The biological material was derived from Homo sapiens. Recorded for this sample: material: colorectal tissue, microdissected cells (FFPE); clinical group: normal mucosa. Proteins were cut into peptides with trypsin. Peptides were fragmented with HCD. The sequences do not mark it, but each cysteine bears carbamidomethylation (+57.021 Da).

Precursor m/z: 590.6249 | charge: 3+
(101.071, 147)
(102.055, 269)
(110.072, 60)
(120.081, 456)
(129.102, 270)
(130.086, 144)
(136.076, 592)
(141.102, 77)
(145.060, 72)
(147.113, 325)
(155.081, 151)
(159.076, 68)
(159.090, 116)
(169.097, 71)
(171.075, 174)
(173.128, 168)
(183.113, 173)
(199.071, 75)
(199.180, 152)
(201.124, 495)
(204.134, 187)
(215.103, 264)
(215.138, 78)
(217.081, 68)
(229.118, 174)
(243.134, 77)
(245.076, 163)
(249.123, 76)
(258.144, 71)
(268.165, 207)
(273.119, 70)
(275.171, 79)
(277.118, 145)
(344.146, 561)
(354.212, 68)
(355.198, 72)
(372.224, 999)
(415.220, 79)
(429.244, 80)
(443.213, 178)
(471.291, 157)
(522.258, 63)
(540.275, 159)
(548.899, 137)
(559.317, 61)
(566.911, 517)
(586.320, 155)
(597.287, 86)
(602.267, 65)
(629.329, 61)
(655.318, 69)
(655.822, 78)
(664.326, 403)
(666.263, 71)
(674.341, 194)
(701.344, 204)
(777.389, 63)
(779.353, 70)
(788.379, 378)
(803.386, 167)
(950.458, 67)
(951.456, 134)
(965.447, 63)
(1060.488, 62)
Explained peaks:
  147.113 y1 +K
  204.134 y2 +G
  275.171 y3 +A
  372.224 y4 +P
  471.291 y5 +V
  586.320 y6 +D
  701.344 y7 +D
  788.379 y8 +S
  1060.488 y11 +SGQ
  664.326 y14²⁺ +PGL
  215.103 b2 +VD
  344.146 b3 +E
  443.213 b4 +V
  597.287 b6 +PG
  129.102 y1-H2O
  130.086 y1-NH3
  258.144 y3-NH3
  354.212 y4-H2O
  355.198 y4-NH3
  655.318 y14-H2O²⁺
  655.822 y14-NH3²⁺
  522.258 b5-H2O
  965.447 b10-NH3
  415.220 a4
  141.102 int PA-CO
  145.060 int SG
  155.081 int PG
  169.097 int PA
  173.128 int LS-CO
  183.113 int LS-H2O
  201.124 int LS
  217.081 int DE-CO
  229.118 int EV
  245.076 int DE
  268.165 int PGL
  273.119 int SGQ
  540.275 int PGLSGQ
  101.071 Q immonium
  102.055 E immonium
Match: VDEVPGLSGQSDDVPAGK (confident, 99%)
Modifications: none
Theoretical neutral mass: 1768.8479 Da
Precursor mass error: +2.8 ppm
Explained intensity: 67%
Protein match: Breast carcinoma-amplified sequence 1 (BCAS1, O75363)
Measured neutral mass: 1768.853 Da